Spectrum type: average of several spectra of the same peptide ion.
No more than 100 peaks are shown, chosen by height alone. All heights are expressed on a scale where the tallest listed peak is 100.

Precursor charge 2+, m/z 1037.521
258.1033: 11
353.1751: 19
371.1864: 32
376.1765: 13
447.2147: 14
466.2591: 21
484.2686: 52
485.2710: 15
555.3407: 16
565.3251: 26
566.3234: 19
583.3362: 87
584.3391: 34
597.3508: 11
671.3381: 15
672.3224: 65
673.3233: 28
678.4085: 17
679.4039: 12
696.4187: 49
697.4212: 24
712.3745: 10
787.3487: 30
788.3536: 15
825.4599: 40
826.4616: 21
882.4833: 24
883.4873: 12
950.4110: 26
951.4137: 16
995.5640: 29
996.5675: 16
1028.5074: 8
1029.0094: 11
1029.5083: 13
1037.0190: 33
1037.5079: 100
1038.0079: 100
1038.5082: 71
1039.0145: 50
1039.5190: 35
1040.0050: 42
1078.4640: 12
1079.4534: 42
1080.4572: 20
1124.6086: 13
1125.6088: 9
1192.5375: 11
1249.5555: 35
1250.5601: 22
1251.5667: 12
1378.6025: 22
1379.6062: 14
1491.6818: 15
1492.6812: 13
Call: EQLLVIEGIEYDPQANN[Deamidated]K - 75%; EQLLVIEGIEYDPQAN[Deamidated]NK - 20%
The peaks do not settle the modification site.
Ions assigned (best match): b2 (258.1033), b3-H2O (353.1751), b3 (371.1864), y3 (376.1765), y4 (447.2147), b4-H2O (466.2591), b4 (484.2686), b4 13C (485.2710), a5 (555.3407), b5-H2O (565.3251), b5-H2O 13C (566.3234), b5 (583.3362), b5 13C (584.3391), y6 (672.3224), y6 13C (673.3233), b6-H2O (678.4085), b6-H2O 13C (679.4039), b6 (696.4187), b6 13C (697.4212), y7 (787.3487), y7 13C (788.3536), b7 (825.4599), b7 13C (826.4616), b8 (882.4833), b8 13C (883.4873), y8 (950.4110), y8 13C (951.4137), b9 (995.5640), b9 13C (996.5675), p-H2O^2 (1028.5074), p-H2O^2 13C (1029.0094), p-H2O^2 13C2 (1029.5083), p^2 (1037.5079), p^2 13C (1038.0079), p^2 13C2 (1038.5082), p^2 13C3 (1039.0145), y9 (1079.4534), y9 13C (1080.4572), b10 (1124.6086), b10 13C (1125.6088), y10 (1192.5375), y11 (1249.5555), y11 13C (1250.5601), y11 13C2 (1251.5667), y12 (1378.6025), y12 13C (1379.6062), y13 (1491.6818), y13 13C (1492.6812)

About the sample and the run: Sample from Zea mays. Precursor fragmentation: CID.